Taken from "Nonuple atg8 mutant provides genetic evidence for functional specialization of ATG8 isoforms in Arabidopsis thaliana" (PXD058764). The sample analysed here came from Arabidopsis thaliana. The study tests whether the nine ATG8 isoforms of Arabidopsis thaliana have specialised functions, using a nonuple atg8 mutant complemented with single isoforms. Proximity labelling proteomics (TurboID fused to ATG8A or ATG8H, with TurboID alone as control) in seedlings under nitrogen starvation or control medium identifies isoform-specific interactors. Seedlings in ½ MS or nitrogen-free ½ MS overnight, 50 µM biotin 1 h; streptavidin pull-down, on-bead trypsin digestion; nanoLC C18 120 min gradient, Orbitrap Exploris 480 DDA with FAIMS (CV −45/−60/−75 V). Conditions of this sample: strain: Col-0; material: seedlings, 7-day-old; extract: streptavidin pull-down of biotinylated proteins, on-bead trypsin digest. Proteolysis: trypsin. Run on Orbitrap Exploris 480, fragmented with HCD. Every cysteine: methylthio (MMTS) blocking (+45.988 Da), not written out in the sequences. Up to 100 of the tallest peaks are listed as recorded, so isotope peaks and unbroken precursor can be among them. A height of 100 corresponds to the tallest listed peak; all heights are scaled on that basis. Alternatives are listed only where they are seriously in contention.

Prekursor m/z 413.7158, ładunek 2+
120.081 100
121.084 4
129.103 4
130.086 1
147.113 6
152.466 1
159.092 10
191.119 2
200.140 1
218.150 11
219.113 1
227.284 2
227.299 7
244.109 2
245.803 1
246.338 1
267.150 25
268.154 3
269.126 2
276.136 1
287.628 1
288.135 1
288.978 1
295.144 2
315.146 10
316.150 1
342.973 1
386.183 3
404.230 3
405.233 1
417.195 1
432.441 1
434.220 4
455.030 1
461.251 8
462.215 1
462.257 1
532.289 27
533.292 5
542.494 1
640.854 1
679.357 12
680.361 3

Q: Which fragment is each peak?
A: y1 (147.113), y2 (218.150), y3 (404.230), y4 (461.251), y5 (532.289), y6 (679.357), b2 (295.144), y1-H2O (129.103), y1-NH3 (130.086), y2-H2O (200.140), a2 (267.150), int. FA-CO (191.119), int. FA (219.113), int. GW (244.109), int. FAG (276.136), int. AGW (315.146), int. AGWA (386.183), int. FAGW (462.215), imm. F (120.081), imm. W (159.092), imm. F isotope (121.084), a2 isotope (268.154), int. AGW isotope (316.150), y3 isotope (405.233), y4 isotope (462.257), y5 isotope (533.292), y6 isotope (680.361)

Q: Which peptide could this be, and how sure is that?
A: FFAGWAK
Posterior probability: 0.99

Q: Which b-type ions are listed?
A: b2.

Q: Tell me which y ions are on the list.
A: y1, y2, y3, y4, y5 and y6.

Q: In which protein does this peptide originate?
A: Cytochrome P450 83A1 (CYP83A1, P48421), residues 54 to 60 (shared; other genes: 2).